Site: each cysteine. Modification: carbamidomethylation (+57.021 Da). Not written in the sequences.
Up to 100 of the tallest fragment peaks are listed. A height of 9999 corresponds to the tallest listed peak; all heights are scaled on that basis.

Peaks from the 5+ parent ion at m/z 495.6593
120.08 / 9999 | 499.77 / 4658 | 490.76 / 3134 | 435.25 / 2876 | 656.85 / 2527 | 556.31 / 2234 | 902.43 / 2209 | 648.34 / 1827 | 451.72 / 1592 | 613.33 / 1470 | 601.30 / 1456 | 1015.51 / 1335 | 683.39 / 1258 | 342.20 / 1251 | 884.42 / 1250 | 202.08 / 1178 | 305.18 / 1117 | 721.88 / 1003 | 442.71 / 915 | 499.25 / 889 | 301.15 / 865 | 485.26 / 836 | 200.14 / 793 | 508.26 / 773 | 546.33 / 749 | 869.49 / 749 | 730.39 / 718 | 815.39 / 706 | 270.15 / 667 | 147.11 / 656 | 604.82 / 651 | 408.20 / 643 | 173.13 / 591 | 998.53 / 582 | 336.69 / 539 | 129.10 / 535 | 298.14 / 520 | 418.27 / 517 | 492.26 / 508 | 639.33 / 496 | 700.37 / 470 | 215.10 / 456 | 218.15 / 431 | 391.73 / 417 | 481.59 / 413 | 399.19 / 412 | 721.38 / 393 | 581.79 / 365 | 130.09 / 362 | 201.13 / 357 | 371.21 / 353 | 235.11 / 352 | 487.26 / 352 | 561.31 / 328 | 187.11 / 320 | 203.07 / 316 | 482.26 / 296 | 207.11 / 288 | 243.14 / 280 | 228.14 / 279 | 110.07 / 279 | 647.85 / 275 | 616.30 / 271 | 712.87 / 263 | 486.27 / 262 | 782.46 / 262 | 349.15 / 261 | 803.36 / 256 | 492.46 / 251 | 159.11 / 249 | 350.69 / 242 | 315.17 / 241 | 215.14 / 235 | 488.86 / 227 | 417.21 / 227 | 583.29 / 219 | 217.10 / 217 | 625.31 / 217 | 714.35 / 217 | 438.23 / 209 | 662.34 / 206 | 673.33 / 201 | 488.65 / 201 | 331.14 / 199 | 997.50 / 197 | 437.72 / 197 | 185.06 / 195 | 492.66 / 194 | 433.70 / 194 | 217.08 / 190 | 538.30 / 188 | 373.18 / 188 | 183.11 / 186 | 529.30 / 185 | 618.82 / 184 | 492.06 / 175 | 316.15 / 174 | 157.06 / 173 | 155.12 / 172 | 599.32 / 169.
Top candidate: TDRLDVDSLFSNIESVHQISAK
Conf.: very high
Molecular formula: C106H172N30O38; Matched intensity: 89%; Bond coverage: 20 of 21; Organism: Homo sapiens; Residues whose order the peaks leave open: T1-D2
Fragment assignments: y1 (147.11), y2 (218.15), y3 (305.18), y4 (418.27), y5 (546.33), y6 (683.39), y6^2+ (342.20), y7 (782.46), y7^2+ (391.73), y8 (869.49), y8^2+ (435.25), y9 (998.53), y9^2+ (499.77), y10^2+ (556.31), y10^3+ (371.21), y11^2+ (613.33), y12^2+ (656.85), y13^2+ (730.39), y13^3+ (487.26), b2 (217.08), b3 (373.18), b4 (486.27), b5 (601.30), b5^2+ (301.15), b6 (700.37), b6^2+ (350.69), b7 (815.39), b7^2+ (408.20), b8 (902.43), b8^2+ (451.72), b9 (1015.51), b9^2+ (508.26), b10^2+ (581.79), b11^2+ (625.31), y1-18 (129.10), y1-17 (130.09), y2-18 (200.14), y2-17 (201.13), y5-17 (529.30), y9-18^2+ (490.76), y11-17^2+ (604.82), y12-18^2+ (647.85), y12-17^2+ (648.34), y13-18^2+ (721.38), y13-17^2+ (721.88), b5-18 (583.29), b7-18^2+ (399.19), b8-18 (884.42), b8-18^2+ (442.71), b9-18 (997.50), b9-18^2+ (499.25), b11-18^2+ (616.30), b12-18^2+ (673.33), prec-18^5+ (492.06), internal SV-28 (159.11), internal DS-18 (185.06), internal SV (187.11), internal SN (202.08), internal DS (203.07), internal FS-28 (207.11), internal DV (215.10), internal IE-28 (215.14), internal FS-18 (217.10), internal NI (228.14), internal FS (235.11), internal IE (243.14), internal DSL-18 (298.14), internal SNI (315.17), internal DSL (316.15), internal FSN-18 (331.14), internal FSN (349.15), immonium H (110.07), immonium F (120.08)

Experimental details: The sample was taken from Homo sapiens. Proteins were proteolysed with trypsin. Spectra were acquired by HCD fragmentation.